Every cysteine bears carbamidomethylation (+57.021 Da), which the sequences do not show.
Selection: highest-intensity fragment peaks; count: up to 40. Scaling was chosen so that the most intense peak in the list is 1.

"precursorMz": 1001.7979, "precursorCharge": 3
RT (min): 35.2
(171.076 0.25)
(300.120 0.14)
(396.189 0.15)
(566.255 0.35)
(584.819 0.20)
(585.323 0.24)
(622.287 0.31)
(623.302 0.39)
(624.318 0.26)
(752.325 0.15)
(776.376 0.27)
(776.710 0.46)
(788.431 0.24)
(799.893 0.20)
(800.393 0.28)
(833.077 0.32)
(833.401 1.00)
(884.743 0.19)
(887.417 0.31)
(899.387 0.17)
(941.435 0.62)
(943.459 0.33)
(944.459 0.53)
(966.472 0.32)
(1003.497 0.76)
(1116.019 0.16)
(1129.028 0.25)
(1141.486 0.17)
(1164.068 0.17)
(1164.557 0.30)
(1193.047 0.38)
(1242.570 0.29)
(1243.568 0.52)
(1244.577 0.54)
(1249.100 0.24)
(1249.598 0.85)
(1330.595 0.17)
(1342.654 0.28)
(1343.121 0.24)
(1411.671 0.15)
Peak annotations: 943.459 y10+ | 1242.570 y13+ +P[+15.9949]GE | 396.189 b5+ | 623.302 b8+ +VGA
Proposed sequence: GPP[+15.9949]GAVGAP[+15.9949]GPQGFQGPAGEP[+15.9949]GEP[+15.9949]GQTGPAGSR
Certainty: unlikely
Runners-up: GP[+15.9949]PGAVGAP[+15.9949]GPQGFQGPAGEP[+15.9949]GEP[+15.9949]GQTGPAGSR (unlikely)
Positional isomers that this scan does not fully resolve.

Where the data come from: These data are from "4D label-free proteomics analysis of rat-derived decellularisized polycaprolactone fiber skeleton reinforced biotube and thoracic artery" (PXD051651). The biological source of the sample is Rattus norvegicus. The sample: material: decellularized polycaprolactone fiber reinforced biotube. enzyme=trypsin. The measurements used Orbitrap Fusion as the mass spectrometer and HCD for fragmentation.